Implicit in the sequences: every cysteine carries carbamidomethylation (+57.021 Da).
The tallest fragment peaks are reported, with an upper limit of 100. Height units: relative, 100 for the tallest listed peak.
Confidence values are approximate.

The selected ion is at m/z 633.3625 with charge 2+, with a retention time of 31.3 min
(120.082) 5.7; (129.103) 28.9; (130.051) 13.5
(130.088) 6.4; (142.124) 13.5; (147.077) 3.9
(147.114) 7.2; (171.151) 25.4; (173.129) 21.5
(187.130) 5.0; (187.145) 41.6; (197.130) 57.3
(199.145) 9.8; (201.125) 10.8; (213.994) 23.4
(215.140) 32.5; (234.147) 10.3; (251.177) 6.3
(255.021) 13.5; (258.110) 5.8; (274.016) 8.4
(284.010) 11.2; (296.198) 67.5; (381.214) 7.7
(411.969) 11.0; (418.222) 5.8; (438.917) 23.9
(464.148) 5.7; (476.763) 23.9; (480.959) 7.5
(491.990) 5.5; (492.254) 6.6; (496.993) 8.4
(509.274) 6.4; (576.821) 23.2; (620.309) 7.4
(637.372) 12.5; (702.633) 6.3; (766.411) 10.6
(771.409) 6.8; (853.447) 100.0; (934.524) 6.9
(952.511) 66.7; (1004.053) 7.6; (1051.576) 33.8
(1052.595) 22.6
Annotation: 853.447 y7, 296.198 b3-H2O, 952.511 y8, 197.130 b2-H2O, 187.145 a2, 1051.576 y9, 215.140 b2, 129.103 y1-H2O, 171.151 internal VV-CO, 476.763 y8++, 576.821 y10++, 173.129 internal TV-CO, 637.372 y5, 201.125 internal TV, 766.411 y6, 234.147 y2, 199.145 internal VV, 381.214 y3, 147.114 y1, 492.254 y4-NH3, 130.088 y1-NH3, 509.274 y4, 418.222 y7-H2O++, 120.082 Imm-F
Possible sequences: {"ITVVSEKQFSK": 0.99}
Modifications: none
Elemental formula: C57H96N14O18
Theoretical neutral mass: 1264.7027 Da
Protein: Ribosomal protein eL22-like (RPL22L1, Q6P5R6)
Location: 64-74
Precursor neutral mass: 1264.710 Da

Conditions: The analysed material came from Homo sapiens. Protein digestion was performed with trypsin. MS/MS fragmentation: HCD.